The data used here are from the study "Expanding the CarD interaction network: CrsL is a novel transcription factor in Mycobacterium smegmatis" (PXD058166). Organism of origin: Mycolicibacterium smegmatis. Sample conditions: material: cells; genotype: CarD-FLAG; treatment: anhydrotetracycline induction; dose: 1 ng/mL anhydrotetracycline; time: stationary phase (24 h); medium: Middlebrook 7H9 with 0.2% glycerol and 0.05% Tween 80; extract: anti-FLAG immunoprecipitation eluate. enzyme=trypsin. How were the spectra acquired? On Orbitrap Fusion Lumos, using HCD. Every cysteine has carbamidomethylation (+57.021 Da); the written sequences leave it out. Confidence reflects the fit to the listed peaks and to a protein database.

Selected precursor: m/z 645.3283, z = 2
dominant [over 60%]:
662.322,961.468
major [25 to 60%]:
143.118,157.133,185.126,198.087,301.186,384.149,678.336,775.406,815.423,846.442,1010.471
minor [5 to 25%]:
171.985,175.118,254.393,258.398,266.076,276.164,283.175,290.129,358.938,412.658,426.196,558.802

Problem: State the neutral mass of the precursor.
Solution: The neutral mass is 1288.642 Da, from (m/z − 1.00728) × 2.

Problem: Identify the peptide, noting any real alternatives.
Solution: GTGIDAIEWATR, probability 0.99

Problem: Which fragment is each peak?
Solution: 961.468 = y_8 | 662.322 = y_5 | 775.406 = y_6 | 846.442 = y_7 | 157.133 = internal AI-CO | 198.087 = b_3-H2O | 185.126 = internal AI | 426.196 = b_5-H2O | 276.164 = y_2 | 175.118 = y_1

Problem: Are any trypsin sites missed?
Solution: It has none.